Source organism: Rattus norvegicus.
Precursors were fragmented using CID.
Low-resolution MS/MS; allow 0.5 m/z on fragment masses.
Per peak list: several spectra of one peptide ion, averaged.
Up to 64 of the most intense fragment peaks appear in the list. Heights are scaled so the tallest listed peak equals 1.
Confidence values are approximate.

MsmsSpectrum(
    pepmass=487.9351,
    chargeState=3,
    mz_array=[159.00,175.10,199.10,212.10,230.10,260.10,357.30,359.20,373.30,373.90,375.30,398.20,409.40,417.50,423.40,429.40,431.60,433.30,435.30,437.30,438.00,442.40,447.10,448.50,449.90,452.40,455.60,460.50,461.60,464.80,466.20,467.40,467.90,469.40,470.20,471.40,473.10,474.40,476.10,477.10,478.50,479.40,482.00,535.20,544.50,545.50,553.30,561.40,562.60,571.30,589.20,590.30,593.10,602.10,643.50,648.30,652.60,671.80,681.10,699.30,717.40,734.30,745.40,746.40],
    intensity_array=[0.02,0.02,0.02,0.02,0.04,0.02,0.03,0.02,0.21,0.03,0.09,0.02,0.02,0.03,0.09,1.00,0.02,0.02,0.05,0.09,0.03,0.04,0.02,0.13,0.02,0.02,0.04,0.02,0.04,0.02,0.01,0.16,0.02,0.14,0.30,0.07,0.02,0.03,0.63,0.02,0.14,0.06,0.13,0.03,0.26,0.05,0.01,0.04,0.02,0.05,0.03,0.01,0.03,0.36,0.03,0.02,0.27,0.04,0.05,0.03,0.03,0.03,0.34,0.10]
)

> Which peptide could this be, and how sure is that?
TGTDLTKPSSVTVR
ID confidence: 0.99

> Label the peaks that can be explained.
y11++: 602.10
y7: 745.40
b5-H2O: 470.20
y12++: 652.60
b11++ or y10++: 544.50
y7++: 373.30
p-H2O+++: 482.00
y13-H2O+++: 448.50
y7 M+1: 746.40
y3: 375.30
y8++: 437.30
b5-H2O M+1: 471.40
y13++: 681.10
b6-H2O: 571.30
y5: 561.40
b7: 717.40
b6: 589.20
y4: 474.40
y5 M+1: 562.60
b6 M+1: 590.30

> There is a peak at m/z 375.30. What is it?
At m/z 375.30: y3, corresponding to the last 3 residues (TVR), charge 1+.